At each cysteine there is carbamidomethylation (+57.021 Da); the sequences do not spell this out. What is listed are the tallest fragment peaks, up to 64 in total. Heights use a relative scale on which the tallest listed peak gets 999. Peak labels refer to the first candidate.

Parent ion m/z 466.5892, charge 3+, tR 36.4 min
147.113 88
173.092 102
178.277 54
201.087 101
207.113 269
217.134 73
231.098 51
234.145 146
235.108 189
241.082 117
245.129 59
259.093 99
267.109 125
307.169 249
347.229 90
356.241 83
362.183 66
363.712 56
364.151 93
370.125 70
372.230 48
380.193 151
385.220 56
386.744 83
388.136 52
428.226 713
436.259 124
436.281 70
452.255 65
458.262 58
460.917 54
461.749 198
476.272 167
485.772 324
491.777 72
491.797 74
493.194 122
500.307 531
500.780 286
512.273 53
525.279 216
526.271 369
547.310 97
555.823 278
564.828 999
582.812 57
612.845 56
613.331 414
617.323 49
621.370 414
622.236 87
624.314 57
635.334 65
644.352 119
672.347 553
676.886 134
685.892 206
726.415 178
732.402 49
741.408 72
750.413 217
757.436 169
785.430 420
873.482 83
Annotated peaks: 147.113 = y1 +K, 234.145 = y2 +S, 347.229 = y3 +I, 476.272 = y4 +E, 613.331 = y5 +H, 307.169 = y5++, 726.415 = y6 +I, 363.712 = y6++, 873.482 = y7 +F, 485.772 = y8++ +P, 428.226 = b3 +(+43.01)-IRD, 525.279 = b4 +P, 672.347 = b5 +F, 785.430 = b6 +I, 461.749 = b7++ +H, 526.271 = b8++ +E, 582.812 = b9++ +I, 458.262 = y4-H2O, 617.323 = b10-H2O++, 644.352 = a5, 757.436 = a6, 460.917 = precursor-NH3+++, 217.134 = int. PF-CO, 245.129 = int. PF, 267.109 = int. HE, 362.183 = int. IHE-H2O, 380.193 = int. IHE, 624.314 = int. PFIHE
Best hit: (+43.01)-IRDPFIHEISK [0.80] or something unlisted [0.20]
Neutral mass: 1396.746 Da

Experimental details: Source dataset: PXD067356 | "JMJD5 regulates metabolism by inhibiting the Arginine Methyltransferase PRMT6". The study's record names Homo sapiens and Mus musculus. Experimental condition: genotype: JMJD5 catalytically dead mutant. Proteins were digested with trypsin. The mass spectrometer used was Orbitrap Fusion Lumos, with HCD as the fragmentation method.